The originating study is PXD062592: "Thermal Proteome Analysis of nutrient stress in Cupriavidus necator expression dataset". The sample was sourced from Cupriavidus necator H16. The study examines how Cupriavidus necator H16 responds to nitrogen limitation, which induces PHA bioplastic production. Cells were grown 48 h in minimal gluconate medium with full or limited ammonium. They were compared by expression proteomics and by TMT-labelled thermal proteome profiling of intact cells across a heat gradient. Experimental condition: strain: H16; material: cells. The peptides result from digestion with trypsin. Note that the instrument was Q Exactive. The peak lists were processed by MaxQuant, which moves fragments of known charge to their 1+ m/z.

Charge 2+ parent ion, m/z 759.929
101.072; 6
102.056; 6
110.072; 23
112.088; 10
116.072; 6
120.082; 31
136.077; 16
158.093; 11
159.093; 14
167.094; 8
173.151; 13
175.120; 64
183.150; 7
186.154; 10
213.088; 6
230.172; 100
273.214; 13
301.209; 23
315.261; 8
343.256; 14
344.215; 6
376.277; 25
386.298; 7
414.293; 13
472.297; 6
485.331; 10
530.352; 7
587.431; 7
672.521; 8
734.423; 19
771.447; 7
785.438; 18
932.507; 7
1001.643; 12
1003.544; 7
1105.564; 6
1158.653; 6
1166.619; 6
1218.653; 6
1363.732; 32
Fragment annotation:
175.120 → y1 +R
734.423 → y6
1105.564 → y10
1218.653 → y11 +L
301.209 → b1 +(+229.16)-A
414.293 → b2 +L
485.331 → b3 +A
785.438 → b6 +AND
932.507 → b7 +F
1003.544 → b8 +A
158.093 → y1-NH3
273.214 → a1
386.298 → a2
112.088 → imm R-NH3
120.082 → imm F
230.172 → tag ion
Peptide: (+229.16)-ALAANDFALLDR
Probability: 99%
Modifications: a TMT 6/10/11-plex tag on the N-terminus | Molecular formula: C65[13C]4H112N17[15N]O20 | Calculated mass: 1517.8405 Da | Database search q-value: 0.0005 | Protein: Alpha/beta hydrolase (H16_A1537, Q0KBF2) | Residues: 171-182 | Observed mass: 1517.843 Da | Order not fixed by the main ion series: A4-D6, L9-D11